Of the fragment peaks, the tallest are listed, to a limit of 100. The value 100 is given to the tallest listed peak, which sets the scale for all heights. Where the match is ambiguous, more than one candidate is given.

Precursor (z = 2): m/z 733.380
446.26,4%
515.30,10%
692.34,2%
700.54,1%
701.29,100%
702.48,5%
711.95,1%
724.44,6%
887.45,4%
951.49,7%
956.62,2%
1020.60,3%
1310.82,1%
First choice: [TMT6plex]-TDAM[Oxidation]TADQLVR (90%)
Monoisotopic mass: 1464.7445 Da
Matched intensity: 92%
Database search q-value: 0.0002
Protein's organism: Paratrimastix pyriformis
Peak labels: 515.30 [y4] | 701.29 [y6] | 1020.60 [y9] | 446.26 [b2] | 951.49 [b7] | 724.44 [precursor-H2O++] | 702.48 [y6 13C]

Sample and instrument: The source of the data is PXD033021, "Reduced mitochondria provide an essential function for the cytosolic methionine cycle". In terms of species, the sample is from Paratrimastix pyriformis. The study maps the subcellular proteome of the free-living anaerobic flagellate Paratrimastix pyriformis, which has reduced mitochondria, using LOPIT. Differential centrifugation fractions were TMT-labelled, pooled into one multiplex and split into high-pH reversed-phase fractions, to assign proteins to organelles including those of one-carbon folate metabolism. The sample: material: cells; tmt channels: differential centrifugation subcellular fractions (LOPIT). Protease for the digest: trypsin. Run on Orbitrap Fusion, fragmented with CID. Fragment masses are of low resolution, good to about 0.5 m/z.